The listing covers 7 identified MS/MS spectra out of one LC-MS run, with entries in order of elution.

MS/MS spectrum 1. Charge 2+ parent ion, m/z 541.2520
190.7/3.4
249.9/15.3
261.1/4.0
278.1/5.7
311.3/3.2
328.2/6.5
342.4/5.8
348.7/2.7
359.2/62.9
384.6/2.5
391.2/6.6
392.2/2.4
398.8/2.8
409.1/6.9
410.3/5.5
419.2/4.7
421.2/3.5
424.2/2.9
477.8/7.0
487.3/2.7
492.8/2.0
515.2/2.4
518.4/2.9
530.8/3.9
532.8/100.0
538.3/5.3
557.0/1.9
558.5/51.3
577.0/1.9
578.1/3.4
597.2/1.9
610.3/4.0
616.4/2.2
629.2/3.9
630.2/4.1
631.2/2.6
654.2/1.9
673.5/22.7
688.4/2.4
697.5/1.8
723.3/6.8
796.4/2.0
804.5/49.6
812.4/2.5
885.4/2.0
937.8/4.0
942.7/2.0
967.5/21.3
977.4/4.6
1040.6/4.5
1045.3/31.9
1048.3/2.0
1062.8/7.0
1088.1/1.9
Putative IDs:
- NYMEGKPSR (confidence 99%)
Annotation: a2 249.9, b2-NH3 261.1, b2 278.1, y3 359.2, b3-H2O 391.2, b3 409.1, y4 487.3, b4 538.3, b5-NH3 578.1, y6 673.5, b6 723.3, y7 804.5, y8 967.5

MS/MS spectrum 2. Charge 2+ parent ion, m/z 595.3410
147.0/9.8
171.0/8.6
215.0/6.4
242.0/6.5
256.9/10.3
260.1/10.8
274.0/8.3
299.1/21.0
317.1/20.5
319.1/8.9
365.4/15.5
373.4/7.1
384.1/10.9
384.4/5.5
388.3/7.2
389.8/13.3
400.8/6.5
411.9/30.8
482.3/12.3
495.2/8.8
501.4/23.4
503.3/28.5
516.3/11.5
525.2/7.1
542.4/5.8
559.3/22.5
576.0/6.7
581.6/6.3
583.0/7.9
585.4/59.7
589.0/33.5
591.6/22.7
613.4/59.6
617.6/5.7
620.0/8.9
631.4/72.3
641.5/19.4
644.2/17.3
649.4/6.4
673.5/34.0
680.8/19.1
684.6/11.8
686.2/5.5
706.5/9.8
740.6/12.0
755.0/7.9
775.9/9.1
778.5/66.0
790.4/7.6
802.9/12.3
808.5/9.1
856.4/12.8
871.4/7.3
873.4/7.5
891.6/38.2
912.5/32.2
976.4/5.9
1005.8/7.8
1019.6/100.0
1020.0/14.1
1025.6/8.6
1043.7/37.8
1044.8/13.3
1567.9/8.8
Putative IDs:
- AVQLFDQAGIK (confidence 99%)
Annotation: y1 147.0, b2 171.0, y2 260.1, b3 299.1, y3 317.1, a4 384.4, y4 388.3, y7++ 389.8, y9-H2O++ 501.4, y5 516.3, b5-NH3 542.4, b5 559.3, y6 631.4, y7 778.5, b8-NH3 856.4, y8 891.6, b9-H2O 912.5, y9 1019.6, b10-H2O 1025.6, b10 1043.7, b10 13C 1044.8

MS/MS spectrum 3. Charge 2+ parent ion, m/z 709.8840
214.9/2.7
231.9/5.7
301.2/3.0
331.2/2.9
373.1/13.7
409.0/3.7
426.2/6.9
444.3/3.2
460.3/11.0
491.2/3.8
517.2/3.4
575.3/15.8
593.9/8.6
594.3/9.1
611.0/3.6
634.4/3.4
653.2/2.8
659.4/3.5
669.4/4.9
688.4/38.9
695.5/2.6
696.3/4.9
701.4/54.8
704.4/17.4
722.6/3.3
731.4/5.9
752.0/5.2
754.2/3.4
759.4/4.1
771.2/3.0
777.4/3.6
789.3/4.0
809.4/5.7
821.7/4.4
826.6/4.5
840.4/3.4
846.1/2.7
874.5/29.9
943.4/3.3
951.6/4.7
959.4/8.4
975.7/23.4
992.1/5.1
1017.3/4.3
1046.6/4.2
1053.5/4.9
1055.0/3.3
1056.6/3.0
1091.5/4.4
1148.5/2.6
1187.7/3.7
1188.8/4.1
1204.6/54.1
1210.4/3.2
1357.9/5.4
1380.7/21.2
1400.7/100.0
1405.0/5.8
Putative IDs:
- TIGTATWIDDLGR (confidence 99%)
Annotation: b4 373.1, b5-H2O 426.2, b5 444.3, y4 460.3, y5 575.3, y11-H2O++ 593.9, y12++ 659.4, y6 688.4, b7 731.4, b8-H2O 826.6, y7 874.5, b9 959.4, y8 975.7, b10-H2O 1056.6, y11 1204.6

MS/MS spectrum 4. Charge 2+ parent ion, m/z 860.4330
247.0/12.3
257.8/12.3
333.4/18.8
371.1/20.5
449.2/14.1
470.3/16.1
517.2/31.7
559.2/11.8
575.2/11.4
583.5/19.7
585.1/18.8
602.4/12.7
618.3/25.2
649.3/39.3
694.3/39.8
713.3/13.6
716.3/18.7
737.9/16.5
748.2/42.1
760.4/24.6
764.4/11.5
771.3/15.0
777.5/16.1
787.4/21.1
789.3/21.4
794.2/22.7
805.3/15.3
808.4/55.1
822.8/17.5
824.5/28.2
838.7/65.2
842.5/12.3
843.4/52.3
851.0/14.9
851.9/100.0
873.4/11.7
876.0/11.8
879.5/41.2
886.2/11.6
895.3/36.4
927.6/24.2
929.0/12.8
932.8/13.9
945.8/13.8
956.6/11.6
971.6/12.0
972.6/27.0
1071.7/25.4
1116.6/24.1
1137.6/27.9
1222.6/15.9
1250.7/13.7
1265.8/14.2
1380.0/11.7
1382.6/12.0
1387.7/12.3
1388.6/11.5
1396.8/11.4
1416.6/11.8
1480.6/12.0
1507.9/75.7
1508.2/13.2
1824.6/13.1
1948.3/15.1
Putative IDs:
- LVGAEIEFIVNDSDAK (confidence 90%)
Annotation: y3 333.4, b5 470.3, y5-H2O 517.2, b6 583.5, y6 649.3, y7 748.2, prec-H2O++ 851.9, b9 972.6, b10 1071.7, y10 1137.6, y11 1250.7, b13 1387.7, b13 13C 1388.6, y14 1507.9

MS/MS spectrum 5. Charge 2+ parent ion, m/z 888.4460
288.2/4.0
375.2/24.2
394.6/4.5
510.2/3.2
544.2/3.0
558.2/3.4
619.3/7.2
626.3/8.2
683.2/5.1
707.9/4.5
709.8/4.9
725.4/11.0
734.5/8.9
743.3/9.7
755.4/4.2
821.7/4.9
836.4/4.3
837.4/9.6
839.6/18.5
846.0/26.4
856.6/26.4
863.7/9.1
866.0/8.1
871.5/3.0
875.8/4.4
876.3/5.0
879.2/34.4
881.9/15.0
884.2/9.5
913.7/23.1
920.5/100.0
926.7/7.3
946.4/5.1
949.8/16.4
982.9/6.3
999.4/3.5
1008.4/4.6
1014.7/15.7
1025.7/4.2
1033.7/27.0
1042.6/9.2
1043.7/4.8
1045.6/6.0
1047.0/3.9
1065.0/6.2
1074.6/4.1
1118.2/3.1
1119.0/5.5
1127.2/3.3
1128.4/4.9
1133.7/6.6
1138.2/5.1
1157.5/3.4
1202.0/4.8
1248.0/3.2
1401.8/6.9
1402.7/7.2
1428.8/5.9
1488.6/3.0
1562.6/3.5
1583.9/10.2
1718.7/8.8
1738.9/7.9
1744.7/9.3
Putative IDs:
- ITNDSLVIGEDMLSIR (confidence 90%)
Annotation: y2 288.2, y3 375.2, b6-H2O 626.3, b7-H2O 725.4, y6 734.5, b8-NH3 839.6, b8 856.6, y7 863.7, prec-H2O++ 879.2, b9 913.7, y8 920.5, a10 1014.7, b10-NH3 1025.7, y9 1033.7, b10 1042.6, b10 13C 1043.7, b11 1157.5, b13 1401.8, b13 13C 1402.7, b15-H2O 1583.9

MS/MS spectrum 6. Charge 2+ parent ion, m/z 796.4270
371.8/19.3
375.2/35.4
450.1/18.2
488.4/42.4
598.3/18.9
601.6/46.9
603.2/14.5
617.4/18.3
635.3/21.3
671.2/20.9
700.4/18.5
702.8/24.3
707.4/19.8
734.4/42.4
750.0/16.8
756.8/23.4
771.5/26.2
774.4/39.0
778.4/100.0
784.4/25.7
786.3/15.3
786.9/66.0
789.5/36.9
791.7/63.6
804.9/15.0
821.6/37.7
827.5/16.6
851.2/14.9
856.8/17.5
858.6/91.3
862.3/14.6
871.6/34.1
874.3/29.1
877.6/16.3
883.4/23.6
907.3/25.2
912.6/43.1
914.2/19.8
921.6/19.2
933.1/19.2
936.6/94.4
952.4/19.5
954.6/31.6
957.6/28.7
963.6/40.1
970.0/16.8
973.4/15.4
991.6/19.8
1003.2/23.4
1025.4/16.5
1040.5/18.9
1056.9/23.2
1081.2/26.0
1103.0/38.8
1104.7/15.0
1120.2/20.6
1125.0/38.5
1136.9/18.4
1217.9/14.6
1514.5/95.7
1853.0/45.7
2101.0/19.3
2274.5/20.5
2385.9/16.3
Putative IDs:
- SDFDGLVSAVLLVEK (confidence 99%)
Annotation: y3 375.2, y4 488.4, y5 601.6, b6-H2O 617.4, b6 635.3, y6 700.4, b7 734.4, y7 771.5, prec-H2O++ 786.9, b8 821.6, y8 858.6, b9-H2O 874.3, y9 957.6, b10-H2O 973.4, b10 991.6, b11 1104.7, b12 1217.9

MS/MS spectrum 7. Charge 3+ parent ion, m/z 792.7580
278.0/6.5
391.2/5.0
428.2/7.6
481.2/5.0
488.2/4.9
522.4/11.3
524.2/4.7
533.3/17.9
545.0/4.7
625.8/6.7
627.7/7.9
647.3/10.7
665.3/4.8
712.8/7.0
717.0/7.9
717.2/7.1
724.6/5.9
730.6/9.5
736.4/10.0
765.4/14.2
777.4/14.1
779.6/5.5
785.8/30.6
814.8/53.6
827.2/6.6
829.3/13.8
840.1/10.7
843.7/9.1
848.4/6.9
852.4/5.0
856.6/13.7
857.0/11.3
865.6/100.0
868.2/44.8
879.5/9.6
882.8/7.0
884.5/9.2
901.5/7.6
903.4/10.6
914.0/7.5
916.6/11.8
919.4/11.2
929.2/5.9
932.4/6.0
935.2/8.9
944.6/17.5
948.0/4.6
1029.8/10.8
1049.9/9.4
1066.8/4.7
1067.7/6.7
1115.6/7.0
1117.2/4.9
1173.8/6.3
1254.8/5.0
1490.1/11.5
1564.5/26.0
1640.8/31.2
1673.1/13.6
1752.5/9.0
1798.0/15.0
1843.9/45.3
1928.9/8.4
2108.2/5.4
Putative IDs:
- EIAGYITPVPGGVGPMTITMLMK (confidence 90%)
Annotation: y2 278.0, y3 391.2, y4 522.4, y9++ 533.3, b6 647.3, y14++ 717.0, y6 736.4, y16++ 814.8, y17-H2O++ 856.6, y17++ 865.6, b18-H2O++ 868.2, a9 916.6, b19-H2O++ or b19-NH3++ 919.4, b9 944.6, b21++ 1049.9, y21++ 1067.7, b13 1254.8, b17 1640.8

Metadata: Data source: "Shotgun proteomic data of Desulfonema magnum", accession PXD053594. Biological source: Desulfonema magnum str. Montpellier. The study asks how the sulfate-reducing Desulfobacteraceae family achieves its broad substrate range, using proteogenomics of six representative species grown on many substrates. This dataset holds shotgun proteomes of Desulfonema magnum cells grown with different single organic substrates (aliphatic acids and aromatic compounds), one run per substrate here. Recorded for this sample: material: cells; medium: phenylacetate; extract: whole-cell lysate, in-solution tryptic digest (shotgun). The proteins were cleaved with trypsin. Acquired on Bruker Daltonics amaZon series. Fragments were measured at unit resolution, so match them within 0.5 m/z.